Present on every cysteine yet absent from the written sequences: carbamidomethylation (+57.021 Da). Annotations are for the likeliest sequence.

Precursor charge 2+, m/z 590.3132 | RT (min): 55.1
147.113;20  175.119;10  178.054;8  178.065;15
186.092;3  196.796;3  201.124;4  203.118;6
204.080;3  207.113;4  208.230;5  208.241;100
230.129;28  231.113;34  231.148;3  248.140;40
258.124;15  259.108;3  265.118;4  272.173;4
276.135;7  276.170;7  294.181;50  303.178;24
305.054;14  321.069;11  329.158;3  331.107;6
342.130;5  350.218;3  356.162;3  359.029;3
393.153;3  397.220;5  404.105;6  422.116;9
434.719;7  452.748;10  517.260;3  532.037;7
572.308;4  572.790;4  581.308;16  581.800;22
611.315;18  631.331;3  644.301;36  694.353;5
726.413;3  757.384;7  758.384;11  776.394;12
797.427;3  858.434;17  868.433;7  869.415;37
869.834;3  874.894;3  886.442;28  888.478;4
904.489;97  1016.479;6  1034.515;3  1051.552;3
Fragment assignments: 147.113 -> y1, 248.140 -> a2, 258.124 -> b2-H2O, 259.108 -> b2-NH3, 276.135 -> b2, 276.170 -> y2-H2O, 294.181 -> y2, 356.162 -> b3-NH3, 434.719 -> b7-H2O^2+, 452.748 -> y7^2+, 517.260 -> b8^2+, 581.308 -> precursor-H2O^2+, 581.800 -> precursor-NH3^2+, 611.315 -> int. PIRED, 694.353 -> y5, 758.384 -> int. PIREDF, 868.433 -> b7-H2O, 869.415 -> b7-NH3, 886.442 -> b7, 904.489 -> y7, 1016.479 -> b8-NH3, 1051.552 -> y8
Match: QFPIREDFK
Posterior probability: 95%
Modified residues: none
Mass error: +2.9 ppm
Matched intensity: 49%
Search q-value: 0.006
Source protein: Heparin cofactor 2 (Serpind1, P49182)
Location: 208-216
Protein's organism: Mus musculus
Precursor neutral mass: 1178.612 Da
Order not fixed by the main ion series: P3-I4, R5-D7
Likely also present: CCTLPEDQR/2 at m/z 589.75, with 175.119 -> y1, 303.178 -> y2, 321.069 -> b2, 422.116 -> b3, 644.301 -> y5, 757.384 -> y6, 858.434 -> y7

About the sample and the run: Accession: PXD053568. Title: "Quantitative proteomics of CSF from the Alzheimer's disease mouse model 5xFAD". The sample material stems from Mus musculus. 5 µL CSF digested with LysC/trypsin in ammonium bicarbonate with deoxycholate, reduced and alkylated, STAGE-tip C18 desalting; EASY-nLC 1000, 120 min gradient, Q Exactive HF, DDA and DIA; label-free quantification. Enzymatic digestion was performed using trypsin. Instrument: Q Exactive HF, HCD.